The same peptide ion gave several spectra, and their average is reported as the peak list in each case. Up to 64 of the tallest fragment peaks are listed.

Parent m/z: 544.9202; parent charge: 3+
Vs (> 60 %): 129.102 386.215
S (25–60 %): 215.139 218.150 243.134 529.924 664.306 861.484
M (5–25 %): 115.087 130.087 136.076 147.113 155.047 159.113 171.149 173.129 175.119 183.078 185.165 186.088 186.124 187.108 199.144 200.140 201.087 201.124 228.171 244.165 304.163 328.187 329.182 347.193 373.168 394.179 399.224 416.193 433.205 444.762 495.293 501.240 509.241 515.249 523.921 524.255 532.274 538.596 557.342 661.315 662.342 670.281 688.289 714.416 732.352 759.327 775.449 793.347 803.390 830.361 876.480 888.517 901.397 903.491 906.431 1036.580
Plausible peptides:
- REEES(cam)AAAAEVEER - 99%
Modified residues: carbamidomethylation on S5; Theoretical neutral mass: 1631.7387 Da; Explained intensity: 15%; Protein: DNA-binding protein H-NS (hns, P0ACF8); Residues: 41-54; Protein's organism: Escherichia coli; Stretches of unproven order: R1-S5
Annotated peaks:
175.12,y1
304.16,y2
433.21,y3
515.25,y4-17
532.27,y4
661.32,y5
670.28,b5-18
688.29,b5
732.35,y6
759.33,b6
803.39,y7
830.36,b7
901.40,b8

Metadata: Species of origin: Escherichia coli. Dissociation method: HCD.